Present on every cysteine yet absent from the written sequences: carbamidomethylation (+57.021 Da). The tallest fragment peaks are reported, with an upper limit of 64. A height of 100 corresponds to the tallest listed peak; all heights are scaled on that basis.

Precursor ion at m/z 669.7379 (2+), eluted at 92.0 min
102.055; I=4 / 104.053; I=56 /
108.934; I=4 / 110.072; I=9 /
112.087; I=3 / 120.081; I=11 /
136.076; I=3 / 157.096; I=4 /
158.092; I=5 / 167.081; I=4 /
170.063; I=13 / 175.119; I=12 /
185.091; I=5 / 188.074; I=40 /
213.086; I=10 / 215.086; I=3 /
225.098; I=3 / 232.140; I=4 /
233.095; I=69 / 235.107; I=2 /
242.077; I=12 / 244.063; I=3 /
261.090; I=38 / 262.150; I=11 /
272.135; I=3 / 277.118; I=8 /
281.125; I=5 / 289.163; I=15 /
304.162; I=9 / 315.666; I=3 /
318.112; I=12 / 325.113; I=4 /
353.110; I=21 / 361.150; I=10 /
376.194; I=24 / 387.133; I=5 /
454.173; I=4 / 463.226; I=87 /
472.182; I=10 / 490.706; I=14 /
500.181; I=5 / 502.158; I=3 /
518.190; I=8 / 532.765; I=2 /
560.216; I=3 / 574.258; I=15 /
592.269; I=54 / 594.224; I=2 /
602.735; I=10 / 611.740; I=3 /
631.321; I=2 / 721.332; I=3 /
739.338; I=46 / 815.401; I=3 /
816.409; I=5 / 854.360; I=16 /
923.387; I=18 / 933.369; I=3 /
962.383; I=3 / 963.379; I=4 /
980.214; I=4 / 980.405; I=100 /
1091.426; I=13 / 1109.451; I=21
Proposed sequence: MEGS(ph)DFESSGGR 99%
Modified residues: phosphorylation on S4
Chemical formula: C49H76N15O25PS
Calculated monoisotopic mass: 1337.4595 Da
Mass error: +1.3 ppm
Matched intensity: 71%
Cleavages seen: 10 of 11
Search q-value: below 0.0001
Protein match: Inhibitor of growth protein 5 (ING5, Q8WYH8)
Location: 115-126
Order not fixed by the main ion series: M1-E2
Annotation:
y1: 175.119
y2: 232.140
y3: 289.163
y4: 376.194
y5: 463.226
y6: 592.269
y7: 739.338
y8: 854.360
b2: 261.090
b3: 318.112
y1-NH3: 158.092
y3-NH3: 272.135
y6-H2O: 574.258
y7-H2O: 721.332
y9-H3PO4: 923.387
y10-H3PO4: 980.405
y10-H3PO4^2: 490.706
y11-H3PO4: 1109.451
b4-H3PO4: 387.133
b5-H3PO4: 502.158
a2: 233.095
int. FE: 277.118
Imm-E: 102.055
Imm-M: 104.053
Imm-R-NH3: 112.087
Imm-F: 120.081

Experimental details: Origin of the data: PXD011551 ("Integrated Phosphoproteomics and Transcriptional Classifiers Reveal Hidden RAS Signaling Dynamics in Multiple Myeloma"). The sample material stems from Homo sapiens. Experimental condition: health: multiple myeloma; strain: AMO-1; extract: phosphopeptide enrichment (Fe3+-IMAC). Peptides were generated by digestion with trypsin. Mass spectrometer Q Exactive Plus, fragmentation HCD.